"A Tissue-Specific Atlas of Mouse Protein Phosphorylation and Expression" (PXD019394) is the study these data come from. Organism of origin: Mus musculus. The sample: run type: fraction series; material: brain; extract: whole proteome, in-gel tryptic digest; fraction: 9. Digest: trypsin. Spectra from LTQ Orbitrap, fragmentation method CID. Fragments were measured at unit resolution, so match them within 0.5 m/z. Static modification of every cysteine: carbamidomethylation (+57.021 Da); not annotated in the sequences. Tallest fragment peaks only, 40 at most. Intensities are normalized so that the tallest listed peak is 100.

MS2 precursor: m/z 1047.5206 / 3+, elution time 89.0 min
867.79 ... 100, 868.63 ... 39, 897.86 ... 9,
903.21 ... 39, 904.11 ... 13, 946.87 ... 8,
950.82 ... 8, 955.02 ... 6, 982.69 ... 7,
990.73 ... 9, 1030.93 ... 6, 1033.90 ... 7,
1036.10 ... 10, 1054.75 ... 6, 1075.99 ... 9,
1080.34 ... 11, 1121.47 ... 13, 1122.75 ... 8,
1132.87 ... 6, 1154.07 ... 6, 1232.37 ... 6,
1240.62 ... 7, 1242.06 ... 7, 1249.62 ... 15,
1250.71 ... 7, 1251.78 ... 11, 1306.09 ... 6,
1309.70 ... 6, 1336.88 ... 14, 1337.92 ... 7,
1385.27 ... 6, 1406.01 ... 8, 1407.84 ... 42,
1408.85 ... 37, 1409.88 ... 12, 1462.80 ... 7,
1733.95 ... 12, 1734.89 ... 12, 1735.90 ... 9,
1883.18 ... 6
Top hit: SLLVVHFWAPWAPQCVQMNDVMAELAK
Posterior probability: 0.90
Modifications: only the fixed ones; Calculated mass: 3139.5446 Da; Error: -1.5 ppm; Explained intensity: 64%; Bonds covered: 7 of 26; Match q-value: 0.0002; Source protein: Glutaredoxin-3 (Glrx3, Q9CQM9); Protein positions: 34-60; Taxon: Mus musculus; Neutral mass: 3139.540 Da; Residues the ladder does not order: S1-W8, A9-W11, P13-V16, N19-E24, L25-K27
Marked peaks: 867.79 = y15 2+, 903.21 = y16 2+, 946.87 = b16 2+, 982.69 = b8, 990.73 = y9, 1075.99 = b18 2+, 1080.34 = y19 2+, 1121.47 = y10, 1122.75 = a10, 1249.62 = y11, 1250.71 = y11 M+1, 1336.88 = b11, 1337.92 = b11 M+1, 1406.01 = b24 2+, 1407.84 = b12, 1408.85 = b12 M+1, 1733.95 = y15, 1734.89 = y15 M+1